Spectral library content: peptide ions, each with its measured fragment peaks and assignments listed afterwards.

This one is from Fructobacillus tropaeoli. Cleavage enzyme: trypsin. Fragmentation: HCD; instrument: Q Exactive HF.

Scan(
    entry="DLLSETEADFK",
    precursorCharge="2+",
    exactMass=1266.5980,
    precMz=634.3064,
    peakList=[(56.050, 2), (70.066, 11), (72.081, 16), (74.061, 1, "imm(T)"), (84.045, 2, "imm(E-H2O)"), (84.081, 4, "imm(K-NH3)"), (86.097, 87, "imm(L/I)"), (86.102, 1), (87.056, 3), (88.040, 3, "a1"), (102.055, 5, "imm(E)"), (110.072, 5), (120.081, 6, "imm(F)"), (129.102, 8, "y1-H2O"), (130.086, 4, "y1-NH3"), (136.075, 1), (138.091, 1), (141.102, 5), (143.118, 1), (147.113, 8, "y1"), (155.118, 1), (166.087, 2), (169.097, 2), (173.128, 4), (175.119, 2), (183.113, 5), (185.091, 1), (185.165, 4), (186.088, 1), (199.070, 1, "int(SE-H2O)"), (199.180, 1, "int(LL-CO)"), (201.123, 100, "a2"), (202.081, 1), (217.082, 2, "int(SE)"), (227.175, 1, "int(LL)"), (229.118, 56, "b2"), (231.098, 2, "int(ET)"), (245.077, 1), (246.181, 2), (258.144, 1), (276.170, 2, "y2-H2O"), (294.181, 18, "y2"), (294.216, 1), (296.196, 1), (297.180, 1), (300.119, 1, "int(SET-H2O)"), (303.710, 2), (303.754, 3), (312.155, 2), (318.131, 1, "int(SET)"), (342.203, 5, "b3"), (383.155, 1), (409.209, 7, "y3"), (411.224, 2, "b4-H2O"), (417.162, 3, "int(TEAD)"), (429.163, 1), (480.245, 6, "y4"), (500.196, 1), (609.288, 3, "y5"), (615.230, 1), (710.339, 5, "y6"), (714.597, 2), (736.379, 1), (926.405, 2, "y8")]
)
Confidence in the match: high

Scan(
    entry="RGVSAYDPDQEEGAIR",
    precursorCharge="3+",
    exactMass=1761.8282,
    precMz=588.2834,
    peakList=[(56.050, 17), (56.876, 8), (63.923, 8), (70.066, 71, "imm(P)"), (72.081, 87, "imm(V)"), (74.061, 19), (84.045, 32, "imm(E-H2O)"), (84.081, 26), (86.097, 79, "imm(L/I)"), (89.395, 9), (101.071, 19, "imm(Q)"), (102.055, 22, "imm(E)"), (102.325, 8), (104.053, 19), (129.102, 77), (130.087, 9), (136.064, 15), (136.076, 100, "imm(Y)"), (145.097, 10), (147.112, 24), (173.091, 22), (175.118, 17, "y1"), (185.090, 12), (185.127, 10), (199.143, 18), (201.123, 19), (204.134, 24), (212.962, 36), (212.988, 93), (213.087, 28), (239.151, 11), (251.102, 15), (254.149, 13), (279.097, 14), (286.139, 15), (300.153, 20), (303.719, 24), (341.146, 30, "int(PDQ)"), (359.241, 10, "y3"), (387.187, 30), (416.257, 19, "y4"), (440.214, 47), (454.227, 33), (458.223, 29), (471.267, 19, "b5"), (512.536, 10), (545.301, 11, "y5"), (578.834, 20), (634.328, 12, "b6"), (674.341, 13, "y6"), (749.359, 23, "b7")]
)
Confidence in the match: high

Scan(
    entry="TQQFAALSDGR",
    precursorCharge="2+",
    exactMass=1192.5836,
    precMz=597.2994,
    peakList=[(56.050, 14), (57.036, 6), (70.066, 57), (72.081, 64), (72.822, 5), (74.061, 88, "a1"), (84.045, 30, "imm(Q-NH3)"), (84.081, 8), (86.097, 77, "imm(L/I)"), (87.056, 12), (88.040, 11, "imm(D)"), (101.071, 53, "imm(Q)"), (110.071, 15), (113.556, 6), (119.082, 100), (120.082, 10, "imm(F)"), (129.065, 6), (129.102, 22), (130.087, 6), (136.076, 14), (147.113, 8), (158.092, 7, "y1-NH3"), (159.077, 7), (164.873, 5), (175.119, 15, "y1"), (183.149, 9), (184.108, 9), (185.165, 5), (186.087, 10), (195.077, 29), (202.118, 8, "a2"), (212.102, 10, "b2-H2O"), (213.087, 15, "b2-NH3"), (213.480, 68), (229.323, 6), (230.113, 87, "b2"), (232.140, 63, "y2"), (248.138, 8, "int(QF-CO)"), (257.123, 6, "int(QQ)"), (276.132, 10, "int(QF)"), (303.725, 19), (330.141, 12, "y3-NH3"), (347.169, 11, "y3"), (358.170, 18, "b3"), (391.193, 7), (401.182, 8), (434.198, 27, "y4"), (462.233, 7), (467.558, 6), (533.265, 12), (547.284, 21, "y5"), (618.322, 33, "y6"), (689.360, 26, "y7"), (836.424, 15, "y8")]
)
Confidence in the match: high